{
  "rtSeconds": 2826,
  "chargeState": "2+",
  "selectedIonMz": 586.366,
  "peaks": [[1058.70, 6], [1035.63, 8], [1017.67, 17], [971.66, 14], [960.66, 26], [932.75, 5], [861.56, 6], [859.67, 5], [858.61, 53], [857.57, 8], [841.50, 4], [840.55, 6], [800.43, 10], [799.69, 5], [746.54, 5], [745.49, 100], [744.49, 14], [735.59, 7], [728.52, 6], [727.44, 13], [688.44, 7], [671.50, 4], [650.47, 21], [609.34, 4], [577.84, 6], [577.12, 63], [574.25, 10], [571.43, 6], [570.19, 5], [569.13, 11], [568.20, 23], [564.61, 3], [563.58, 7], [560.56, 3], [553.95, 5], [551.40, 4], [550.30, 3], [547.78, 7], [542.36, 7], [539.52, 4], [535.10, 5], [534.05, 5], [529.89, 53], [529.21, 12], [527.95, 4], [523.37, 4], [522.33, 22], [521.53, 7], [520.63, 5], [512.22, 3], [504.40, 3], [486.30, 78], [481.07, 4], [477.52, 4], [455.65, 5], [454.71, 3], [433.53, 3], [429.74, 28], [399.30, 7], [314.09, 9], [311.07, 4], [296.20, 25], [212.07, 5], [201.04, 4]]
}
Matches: {"LSIIGR[Label:13C(6)15N(4)]PNVGK[Label:13C(6)15N(2)]": 0.99}
Mods: a heavy SILAC label on R6 and a heavy SILAC label on K11
Formula: C39[13C]12H92N10[15N]6O14
Monoisotopic mass: 1170.7204 Da
Source protein: GTPase Der (der, A6QH24)
Precursor neutral mass: 1170.717 Da
Order taken from the database: P7-N8
Peak annotations:
212.07 y(2)
522.33 y(5)
688.44 y(6)
745.49 y(7)
858.61 y(8)
429.74 y(8)++
971.66 y(9)
486.30 y(9)++
1058.70 y(10)
529.89 y(10)++
314.09 b(3)
650.47 b(6)
861.56 b(8)
960.66 b(9)
1017.67 b(10)
671.50 y(6)-NH3
727.44 y(7)-H2O
840.55 y(8)-H2O
296.20 b(3)-H2O
399.30 a(4)
577.12 precursor-H2O++
523.37 y(5) isotope
746.54 y(7) isotope
859.67 y(8) isotope

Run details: Organism(s): Staphylococcus aureus subsp. aureus str. Newman. Cleavage enzyme: trypsin. Spectra were acquired by CID fragmentation. Fragments were measured at unit resolution, so match them within 0.5 m/z.